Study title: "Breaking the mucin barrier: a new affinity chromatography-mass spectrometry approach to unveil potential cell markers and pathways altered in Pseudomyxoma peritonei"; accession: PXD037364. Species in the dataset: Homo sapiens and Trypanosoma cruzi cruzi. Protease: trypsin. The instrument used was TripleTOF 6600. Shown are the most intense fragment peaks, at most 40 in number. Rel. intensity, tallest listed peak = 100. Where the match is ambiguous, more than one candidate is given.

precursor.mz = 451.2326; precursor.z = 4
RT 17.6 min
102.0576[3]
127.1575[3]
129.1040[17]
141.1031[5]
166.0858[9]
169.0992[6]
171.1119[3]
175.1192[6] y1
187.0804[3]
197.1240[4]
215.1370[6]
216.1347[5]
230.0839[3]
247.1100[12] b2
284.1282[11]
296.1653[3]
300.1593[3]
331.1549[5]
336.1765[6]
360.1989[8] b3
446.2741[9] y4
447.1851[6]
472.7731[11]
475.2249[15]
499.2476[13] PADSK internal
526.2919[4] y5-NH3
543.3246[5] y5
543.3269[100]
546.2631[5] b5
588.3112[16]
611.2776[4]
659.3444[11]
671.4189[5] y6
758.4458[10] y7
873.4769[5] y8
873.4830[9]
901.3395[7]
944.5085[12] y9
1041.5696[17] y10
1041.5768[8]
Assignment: VM[Oxidation]LGETNPADSKPGTIR
Posterior probability: 99%
Mods: oxidation on M2
Molecular formula: C75H128N22O27S
Calculated monoisotopic mass: 1800.9040 Da
Mass error: -1.5 ppm
Explained intensity: 28%
Backbone bonds with an ion: 11 of 16
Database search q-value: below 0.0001
Neutral mass: 1800.901 Da
Residues whose order the peaks leave open: V1-M2, G4-E5, T6-N7, G14-I16